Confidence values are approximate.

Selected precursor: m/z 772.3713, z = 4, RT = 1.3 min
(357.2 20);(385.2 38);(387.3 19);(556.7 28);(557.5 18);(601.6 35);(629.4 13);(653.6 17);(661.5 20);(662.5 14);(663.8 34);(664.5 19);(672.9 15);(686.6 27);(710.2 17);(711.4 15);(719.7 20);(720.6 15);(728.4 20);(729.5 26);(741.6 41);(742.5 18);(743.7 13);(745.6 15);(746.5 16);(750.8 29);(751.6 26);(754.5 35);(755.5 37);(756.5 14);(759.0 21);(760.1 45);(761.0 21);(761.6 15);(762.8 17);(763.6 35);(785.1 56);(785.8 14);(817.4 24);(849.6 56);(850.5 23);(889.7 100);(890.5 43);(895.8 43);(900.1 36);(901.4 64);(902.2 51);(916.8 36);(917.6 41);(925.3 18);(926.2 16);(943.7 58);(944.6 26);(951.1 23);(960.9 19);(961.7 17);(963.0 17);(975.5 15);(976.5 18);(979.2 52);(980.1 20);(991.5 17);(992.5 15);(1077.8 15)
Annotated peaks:
385.2 → b(4)
661.5 → y(11)++
728.4 → y(6)-H2O
741.6 → y(12)++
746.5 → y(6)
760.1 → b(15)++
785.1 → y(13)++
849.6 → y(14)++
900.1 → y(15)++
901.4 → y(24)+++
943.7 → y(16)++
963.0 → y(26)+++
979.2 → y(17)++
ID: VTAIPSDFVTVASTESC(cam)PFAIM(ox)ANEEKR
Confidence in the match: 0.90
Mods: carbamidomethylation on C17 and oxidation on M22
Monoisotopic mass: 3085.4736 Da
Mass error: -5.7 ppm
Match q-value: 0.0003
Observed mass: 3085.456 Da
Residues the ladder does not order: V1-T2, A3-I4, P5-V11, P18-M22, A23-R28

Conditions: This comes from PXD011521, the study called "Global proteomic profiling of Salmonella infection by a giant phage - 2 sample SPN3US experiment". The protein sample was treated with trypsin for digestion. Instrument of acquisition: LTQ Orbitrap Velos. Fragment m/z values are accurate only to about 0.5.